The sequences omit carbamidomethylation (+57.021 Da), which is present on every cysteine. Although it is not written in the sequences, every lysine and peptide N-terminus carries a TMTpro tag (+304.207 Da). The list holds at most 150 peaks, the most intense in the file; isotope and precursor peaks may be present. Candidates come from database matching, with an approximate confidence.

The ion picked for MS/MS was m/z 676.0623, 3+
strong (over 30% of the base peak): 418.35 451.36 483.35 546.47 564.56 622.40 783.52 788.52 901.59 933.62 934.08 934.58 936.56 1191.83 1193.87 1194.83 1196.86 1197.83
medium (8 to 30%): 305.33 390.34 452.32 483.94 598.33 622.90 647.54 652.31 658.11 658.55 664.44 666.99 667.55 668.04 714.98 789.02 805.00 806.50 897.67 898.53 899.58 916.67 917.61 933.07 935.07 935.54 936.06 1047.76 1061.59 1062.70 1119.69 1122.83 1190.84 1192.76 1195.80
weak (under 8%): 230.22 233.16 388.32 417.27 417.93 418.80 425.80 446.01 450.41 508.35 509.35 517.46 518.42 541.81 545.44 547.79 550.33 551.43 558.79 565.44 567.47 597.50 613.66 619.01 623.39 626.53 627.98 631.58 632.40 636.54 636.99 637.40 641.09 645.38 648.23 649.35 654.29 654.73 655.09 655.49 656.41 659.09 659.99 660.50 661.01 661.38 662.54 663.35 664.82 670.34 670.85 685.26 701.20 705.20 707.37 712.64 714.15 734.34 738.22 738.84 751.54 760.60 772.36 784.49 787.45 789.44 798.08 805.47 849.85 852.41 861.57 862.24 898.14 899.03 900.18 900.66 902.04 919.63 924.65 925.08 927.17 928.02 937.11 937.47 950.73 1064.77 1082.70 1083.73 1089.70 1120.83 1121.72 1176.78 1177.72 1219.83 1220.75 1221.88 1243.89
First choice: IKDYDANFK [0.99]
Mods: only the fixed ones | Elemental formula: C75[13C]21H151N15[15N]6O25 | Intensity explained: 22% | Bond coverage: 6 of 8 | Protein's organism: Homo sapiens | Neutral mass: 2025.165 Da | Order not fixed by the main ion series: K2-D3, Y4-D5
Identified fragments:
a(1)	390.34
b(1)	418.35
y(1)	451.36
y(1) isotope	452.32
b(3) 2+	483.35
y(2)	598.33
b(5) 2+	622.40
b(6) 2+	658.11
b(7) 2+	714.98
y(4)	783.52
y(4) isotope	784.49
b(8) 2+	788.52
y(8) 2+	805.00
y(6)	1061.59
y(6) isotope	1062.70
b(5)	1243.89

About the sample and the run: Source species: Homo sapiens. The study examines changes in RNA-binding proteins in malignant pleural mesothelioma using orthogonal organic phase separation (OOPS). Interfaces (RNA-bound proteins) and inputs (total proteome) of three patient-derived mesothelioma cell lines and healthy primary control cells grown under standard conditions were TMT-multiplexed and analysed, with each deposited result covering all cell lines. Conditions of this sample: material: cultured cells; extract: OOPS interface (RNA-bound proteins); mixed conditions: mesothelioma patient-derived cell lines 7T, 8T, 13T and healthy primary control cells. Protease: trypsin. Instrument and fragmentation method: Orbitrap Fusion Lumos, CID. Fragments were measured at unit resolution, so match them within 0.5 m/z.